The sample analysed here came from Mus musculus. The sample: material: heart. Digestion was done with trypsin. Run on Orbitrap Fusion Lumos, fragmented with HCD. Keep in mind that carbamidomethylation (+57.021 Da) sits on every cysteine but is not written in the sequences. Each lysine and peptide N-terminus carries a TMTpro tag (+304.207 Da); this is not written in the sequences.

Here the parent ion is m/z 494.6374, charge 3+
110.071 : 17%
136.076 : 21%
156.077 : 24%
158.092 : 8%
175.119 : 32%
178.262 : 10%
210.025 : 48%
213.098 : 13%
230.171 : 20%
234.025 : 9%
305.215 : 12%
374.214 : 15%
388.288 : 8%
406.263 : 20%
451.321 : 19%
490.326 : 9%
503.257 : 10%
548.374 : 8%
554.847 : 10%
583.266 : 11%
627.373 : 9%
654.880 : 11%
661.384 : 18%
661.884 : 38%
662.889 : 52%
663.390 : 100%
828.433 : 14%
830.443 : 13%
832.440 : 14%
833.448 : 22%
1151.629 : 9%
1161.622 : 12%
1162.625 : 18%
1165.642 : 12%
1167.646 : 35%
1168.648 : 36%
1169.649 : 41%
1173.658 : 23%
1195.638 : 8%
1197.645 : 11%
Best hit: KLEEQAR (fairly high, 90%)
Modifications: only the fixed ones; Molecular formula: C52[13C]14H114N14[15N]4O19; Calculated mass: 1480.8859 Da; Share of listed intensity explained: 12%; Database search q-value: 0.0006; Source protein: Src substrate cortactin (Cttn, Q60598); Taxon: Mus musculus; Observed mass: 1480.890 Da
Interpreted peaks: {"y1": 175.12, "y3": 374.21, "tag ion": 305.22, "b4++": 554.85, "y4": 503.26, "b3++": 490.33, "y1-NH3": 158.09}